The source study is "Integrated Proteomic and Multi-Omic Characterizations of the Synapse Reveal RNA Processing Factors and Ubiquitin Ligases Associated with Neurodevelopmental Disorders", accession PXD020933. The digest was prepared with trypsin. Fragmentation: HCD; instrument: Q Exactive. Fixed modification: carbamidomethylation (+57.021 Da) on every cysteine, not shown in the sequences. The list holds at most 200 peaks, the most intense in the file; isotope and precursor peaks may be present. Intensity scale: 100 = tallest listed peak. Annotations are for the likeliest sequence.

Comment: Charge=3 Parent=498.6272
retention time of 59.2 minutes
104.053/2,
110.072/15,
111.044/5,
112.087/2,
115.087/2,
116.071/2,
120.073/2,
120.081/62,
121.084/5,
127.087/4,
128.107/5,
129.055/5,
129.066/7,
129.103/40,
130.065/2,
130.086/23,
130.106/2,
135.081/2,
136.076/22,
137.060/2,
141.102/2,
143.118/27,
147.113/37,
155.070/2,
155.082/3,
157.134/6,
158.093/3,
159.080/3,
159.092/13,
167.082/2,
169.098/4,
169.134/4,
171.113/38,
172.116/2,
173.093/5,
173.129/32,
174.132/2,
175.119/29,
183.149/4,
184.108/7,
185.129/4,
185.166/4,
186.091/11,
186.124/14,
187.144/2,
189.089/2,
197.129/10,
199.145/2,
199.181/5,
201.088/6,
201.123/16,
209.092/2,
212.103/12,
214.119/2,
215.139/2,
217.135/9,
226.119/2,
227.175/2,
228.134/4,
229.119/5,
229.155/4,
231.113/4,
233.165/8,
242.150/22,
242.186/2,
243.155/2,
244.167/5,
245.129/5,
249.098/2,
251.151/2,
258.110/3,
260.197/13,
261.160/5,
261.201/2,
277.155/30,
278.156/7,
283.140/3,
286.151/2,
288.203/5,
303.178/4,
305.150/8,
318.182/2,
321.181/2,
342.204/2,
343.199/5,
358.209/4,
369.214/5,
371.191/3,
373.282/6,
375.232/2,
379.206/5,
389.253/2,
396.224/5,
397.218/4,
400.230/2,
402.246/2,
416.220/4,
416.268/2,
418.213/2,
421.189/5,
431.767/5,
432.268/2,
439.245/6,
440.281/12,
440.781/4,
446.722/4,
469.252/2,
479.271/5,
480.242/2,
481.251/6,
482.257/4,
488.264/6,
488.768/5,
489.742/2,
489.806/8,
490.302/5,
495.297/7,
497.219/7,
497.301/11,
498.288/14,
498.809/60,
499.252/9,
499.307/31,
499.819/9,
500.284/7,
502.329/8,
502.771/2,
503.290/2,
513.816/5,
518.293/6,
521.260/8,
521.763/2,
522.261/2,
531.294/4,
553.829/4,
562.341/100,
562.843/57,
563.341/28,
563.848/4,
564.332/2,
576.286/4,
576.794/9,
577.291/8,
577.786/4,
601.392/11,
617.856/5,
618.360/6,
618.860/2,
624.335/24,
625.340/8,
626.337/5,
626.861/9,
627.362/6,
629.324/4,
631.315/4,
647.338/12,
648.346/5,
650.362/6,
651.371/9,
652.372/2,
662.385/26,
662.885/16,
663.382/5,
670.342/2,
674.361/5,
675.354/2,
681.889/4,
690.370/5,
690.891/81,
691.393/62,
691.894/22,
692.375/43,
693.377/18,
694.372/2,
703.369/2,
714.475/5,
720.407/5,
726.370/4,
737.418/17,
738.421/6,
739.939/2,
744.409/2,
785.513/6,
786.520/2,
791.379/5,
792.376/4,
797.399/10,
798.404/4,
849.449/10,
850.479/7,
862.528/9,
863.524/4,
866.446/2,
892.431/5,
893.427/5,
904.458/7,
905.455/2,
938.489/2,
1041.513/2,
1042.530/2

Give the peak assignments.
imm(R-NH3): 112.087
imm(F): 120.081
imm(F)+i: 121.084
a2: 143.118
y1-NH3: 158.093
b2: 171.113
b2+i: 172.116
y1: 175.119
b3: 242.150
b3+i: 243.155
internal GAE: 258.110
y2-NH3: 286.151
y2: 303.178
a4: 343.199
b4: 371.191
y3: 400.230
y7-NH3²⁺: 431.767
y7-NH3²⁺+i: 432.268
y7²⁺: 440.281
y7²⁺+i: 440.781
y8²⁺: 513.816
y9-NH3²⁺: 553.829
y9²⁺: 562.341
y9²⁺+i: 562.843
y9²⁺+2i: 563.341
y9²⁺+3i: 563.848
y10-H2O²⁺: 617.856
y10-H2O²⁺+i: 618.360
y10-H2O²⁺+2i: 618.860
y10²⁺: 626.861
y10²⁺+i: 627.362
b12-H2O²⁺: 651.371
y11²⁺: 662.385
y11²⁺+i: 662.885
y11²⁺+2i: 663.382
y12-H2O²⁺: 681.889
y12²⁺: 690.891
y12²⁺+i: 691.393
y12²⁺+2i: 691.894
y7-NH3: 862.528
y7-NH3+i: 863.524

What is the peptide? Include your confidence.
LGAEPFPLRLPQR
Match probability: 99%

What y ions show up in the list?
y1, y2, y3, y7, y8, y9, y10, y11 and y12.

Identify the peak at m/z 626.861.
Assignment for m/z 626.861: y10²⁺, i.e. the last 10 residues (EPFPLRLPQR), charge 2+.